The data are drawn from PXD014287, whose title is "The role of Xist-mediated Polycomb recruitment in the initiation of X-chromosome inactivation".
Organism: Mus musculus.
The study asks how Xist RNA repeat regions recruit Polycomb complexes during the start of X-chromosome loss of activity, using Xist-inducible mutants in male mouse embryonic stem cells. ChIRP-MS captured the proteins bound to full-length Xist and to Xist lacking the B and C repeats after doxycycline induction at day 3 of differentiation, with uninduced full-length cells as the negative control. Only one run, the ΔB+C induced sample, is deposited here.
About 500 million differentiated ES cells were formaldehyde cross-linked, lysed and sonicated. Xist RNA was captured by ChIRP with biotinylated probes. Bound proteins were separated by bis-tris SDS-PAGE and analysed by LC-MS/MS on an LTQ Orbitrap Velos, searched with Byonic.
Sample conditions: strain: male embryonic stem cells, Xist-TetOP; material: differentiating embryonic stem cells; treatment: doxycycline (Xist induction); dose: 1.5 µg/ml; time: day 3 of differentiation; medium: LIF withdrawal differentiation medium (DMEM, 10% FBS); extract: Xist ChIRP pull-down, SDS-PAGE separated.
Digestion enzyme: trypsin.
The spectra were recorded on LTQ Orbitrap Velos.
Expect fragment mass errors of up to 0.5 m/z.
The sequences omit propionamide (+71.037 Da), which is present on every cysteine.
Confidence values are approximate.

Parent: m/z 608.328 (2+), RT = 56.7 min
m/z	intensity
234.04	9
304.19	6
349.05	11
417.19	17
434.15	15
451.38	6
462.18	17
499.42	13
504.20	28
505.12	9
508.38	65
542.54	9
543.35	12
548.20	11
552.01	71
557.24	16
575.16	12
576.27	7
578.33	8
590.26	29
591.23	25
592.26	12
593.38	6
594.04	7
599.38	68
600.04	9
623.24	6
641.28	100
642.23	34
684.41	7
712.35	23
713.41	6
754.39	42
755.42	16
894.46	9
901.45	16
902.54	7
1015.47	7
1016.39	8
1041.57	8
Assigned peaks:
  304.19 y2
  417.19 y3
  434.15 a4
  451.38 y7 2+
  462.18 b4
  499.42 y8-H2O 2+
  504.20 y4
  505.12 y4 M+1
  508.38 y8 2+
  552.01 y9 2+
  557.24 b5-H2O
  575.16 b5
  599.38 precursor-H2O 2+
  623.24 y5-H2O
  641.28 y5
  642.23 y5 M+1
  684.41 a6
  712.35 b6
  713.41 b6 M+1
  754.39 y6
  755.42 y6 M+1
  894.46 b8-H2O
  901.45 y7
  902.54 y7 M+1
  1015.47 y8
  1041.57 b9
Interpretation: ISNFLHSLER (99%)
PTMs: none
Elemental formula: C54H86N16O16
Explained intensity: 79%
Protein match: Acetyl-CoA carboxylase 1 (Acaca, Q5SWU9)
Location: 647-656
Precursor neutral mass: 1214.641 Da
Termini: one end was not made by the enzyme
Order taken from the database: none